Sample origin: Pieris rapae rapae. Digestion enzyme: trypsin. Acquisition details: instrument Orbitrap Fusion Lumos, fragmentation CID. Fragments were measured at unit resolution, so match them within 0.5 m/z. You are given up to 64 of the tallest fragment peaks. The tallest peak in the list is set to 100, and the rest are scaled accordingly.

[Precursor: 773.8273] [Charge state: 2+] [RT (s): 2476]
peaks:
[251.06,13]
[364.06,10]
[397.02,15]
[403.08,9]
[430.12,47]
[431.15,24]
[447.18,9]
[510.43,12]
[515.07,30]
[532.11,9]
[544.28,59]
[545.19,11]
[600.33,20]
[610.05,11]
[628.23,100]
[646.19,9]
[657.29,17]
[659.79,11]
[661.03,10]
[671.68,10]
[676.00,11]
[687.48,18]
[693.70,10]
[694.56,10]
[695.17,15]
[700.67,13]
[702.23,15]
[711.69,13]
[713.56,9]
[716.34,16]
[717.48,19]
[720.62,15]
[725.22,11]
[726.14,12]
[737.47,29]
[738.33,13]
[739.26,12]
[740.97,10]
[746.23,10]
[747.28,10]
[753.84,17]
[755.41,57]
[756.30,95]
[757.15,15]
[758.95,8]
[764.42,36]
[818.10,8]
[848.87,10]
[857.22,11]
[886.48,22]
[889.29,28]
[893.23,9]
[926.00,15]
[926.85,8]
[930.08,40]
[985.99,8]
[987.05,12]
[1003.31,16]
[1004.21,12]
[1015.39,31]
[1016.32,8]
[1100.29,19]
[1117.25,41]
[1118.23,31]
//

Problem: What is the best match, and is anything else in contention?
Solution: SAEDEENDINPEGK
Match probability: 0.99
Other possibilities: none

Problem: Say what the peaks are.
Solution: {"544.28": "y5", "430.12": "y4", "1117.25": "b10", "764.42": "p-H2O²⁺", "1015.39": "y9", "1118.23": "b10 13C", "886.48": "y8", "1100.29": "b10-NH3", "657.29": "y6", "1003.31": "b9", "1004.21": "b9 13C", "545.19": "y5 13C", "403.08": "b4", "532.11": "b5", "1016.32": "y9 13C"}

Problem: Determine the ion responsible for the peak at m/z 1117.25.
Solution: The ion b10 gives the peak at m/z 1117.25; it corresponds to the first 10 residues (SAEDEENDIN), charge 1+.

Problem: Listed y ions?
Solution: y4, y5, y6, y8 and y9.